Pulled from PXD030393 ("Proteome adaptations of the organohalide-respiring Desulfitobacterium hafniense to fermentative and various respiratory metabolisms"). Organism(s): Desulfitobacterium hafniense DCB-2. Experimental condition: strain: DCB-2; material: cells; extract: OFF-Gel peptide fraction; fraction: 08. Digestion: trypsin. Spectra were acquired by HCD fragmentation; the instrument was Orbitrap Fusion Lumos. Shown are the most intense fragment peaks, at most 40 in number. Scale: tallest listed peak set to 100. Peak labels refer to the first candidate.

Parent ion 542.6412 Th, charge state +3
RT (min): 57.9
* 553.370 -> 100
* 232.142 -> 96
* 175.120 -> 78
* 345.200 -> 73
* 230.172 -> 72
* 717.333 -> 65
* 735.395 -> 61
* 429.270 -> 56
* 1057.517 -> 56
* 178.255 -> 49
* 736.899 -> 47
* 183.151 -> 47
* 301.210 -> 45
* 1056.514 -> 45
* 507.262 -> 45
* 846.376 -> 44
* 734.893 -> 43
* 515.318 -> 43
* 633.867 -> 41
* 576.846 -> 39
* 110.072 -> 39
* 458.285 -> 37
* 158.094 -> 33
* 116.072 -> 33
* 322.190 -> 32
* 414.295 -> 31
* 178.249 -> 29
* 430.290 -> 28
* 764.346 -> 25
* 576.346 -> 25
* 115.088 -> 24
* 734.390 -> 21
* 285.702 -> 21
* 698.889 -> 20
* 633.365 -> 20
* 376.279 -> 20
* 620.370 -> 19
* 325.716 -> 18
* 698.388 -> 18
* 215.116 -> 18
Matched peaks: 158.09 is y1-NH3, 175.12 is y1, 215.12 is y2-NH3, 230.17 is whole tag, 232.14 is y2, 285.70 is b3++, 301.21 is b1, 325.72 is b4-NH3++, 414.30 is b2, 553.37 is b3-NH3, 576.35 is b9++, 633.37 is b10++, 717.33 is y7, 846.38 is y8, 1056.51 is y10, 1057.52 is y10 M+1
Sequence: [TMT6plex]-ALRPIEGANNEGR
ID confidence: high, 99%
Mods: a TMT 6/10/11-plex tag on the N-terminus; Formula: C65[13C]4H117N22[15N]O22; Monoisotopic mass: 1624.8848 Da; Cleavages seen: 9 of 12; Protein match: ATP-dependent endonuclease of the OLD family-like protein (Dhaf_0640, B8FV59); Residues: 352-364; Taxon: Desulfitobacterium hafniense; Neutral mass: 1624.902 Da; Cleavage: one end was not made by the enzyme; Residues whose order the peaks leave open: P4-I5, G7-N9